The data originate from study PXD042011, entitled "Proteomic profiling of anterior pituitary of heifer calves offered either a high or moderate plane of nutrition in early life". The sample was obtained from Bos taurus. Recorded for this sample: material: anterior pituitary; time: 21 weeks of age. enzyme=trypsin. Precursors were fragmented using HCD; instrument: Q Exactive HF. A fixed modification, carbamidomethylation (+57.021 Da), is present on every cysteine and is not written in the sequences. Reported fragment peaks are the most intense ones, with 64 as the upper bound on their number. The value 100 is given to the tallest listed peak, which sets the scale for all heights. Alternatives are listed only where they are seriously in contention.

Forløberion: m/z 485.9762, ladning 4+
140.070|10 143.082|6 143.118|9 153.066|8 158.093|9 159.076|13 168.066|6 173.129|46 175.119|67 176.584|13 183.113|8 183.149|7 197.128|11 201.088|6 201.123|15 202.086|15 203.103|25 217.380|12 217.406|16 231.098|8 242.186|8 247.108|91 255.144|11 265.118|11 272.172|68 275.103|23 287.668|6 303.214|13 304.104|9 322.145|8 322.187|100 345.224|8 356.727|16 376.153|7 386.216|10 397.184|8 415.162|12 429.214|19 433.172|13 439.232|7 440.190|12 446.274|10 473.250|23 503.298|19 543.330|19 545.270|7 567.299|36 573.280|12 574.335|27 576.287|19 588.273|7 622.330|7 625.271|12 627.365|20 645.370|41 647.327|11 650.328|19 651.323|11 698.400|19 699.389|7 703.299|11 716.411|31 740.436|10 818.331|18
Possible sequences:
* EYGTLKDSTKDDDSNPR | 0.99
PTMs: none; Theoretical neutral mass: 1939.8759 Da; Precursor mass error: -0.1 ppm; Bonds covered: 8 of 16; Source protein: Secretogranin-3 (SCG3, A6QLI2); Protein positions: 382-398; Organism: Bos taurus; Residues the ladder does not order: E1-K6, D7-K10
Interpreted peaks:
140.070|10 [unknown] 143.082|6 [unknown] 143.118|9 [unknown] 153.066|8 [unknown] 158.093|9 [y1-NH3] 159.076|13 [unknown] 168.066|6 [unknown] 173.129|46 [unknown] 175.119|67 [y1] 176.584|13 [unknown] 183.113|8 [unknown] 183.149|7 [unknown] 197.128|11 [unknown] 201.088|6 [unknown] 201.123|15 [unknown] 202.086|15 [unknown] 203.103|25 [unknown] 217.380|12 [unknown] 217.406|16 [unknown] 231.098|8 [unknown] 242.186|8 [unknown] 247.108|91 [unknown] 255.144|11 [y2-NH3] 265.118|11 [a2] 272.172|68 [y2] 275.103|23 [b2-H2O] 287.668|6 [unknown] 303.214|13 [unknown] 304.104|9 [unknown] 322.145|8 [a3] 322.187|100 [unknown] 345.224|8 [unknown] 356.727|16 [unknown] 376.153|7 [unknown] 386.216|10 [y3] 397.184|8 [unknown] 415.162|12 [unknown] 429.214|19 [unknown] 433.172|13 [b4-H2O] 439.232|7 [unknown] 440.190|12 [unknown] 446.274|10 [unknown] 473.250|23 [y4] 503.298|19 [unknown] 543.330|19 [unknown] 545.270|7 [unknown] 567.299|36 [unknown] 573.280|12 [unknown] 574.335|27 [unknown] 576.287|19 [unknown] 588.273|7 [y5] 622.330|7 [unknown] 625.271|12 [y11^2+] 627.365|20 [unknown] 645.370|41 [unknown] 647.327|11 [unknown] 650.328|19 [unknown] 651.323|11 [unknown] 698.400|19 [unknown] 699.389|7 [unknown] 703.299|11 [y6] 716.411|31 [unknown] 740.436|10 [unknown] 818.331|18 [y7]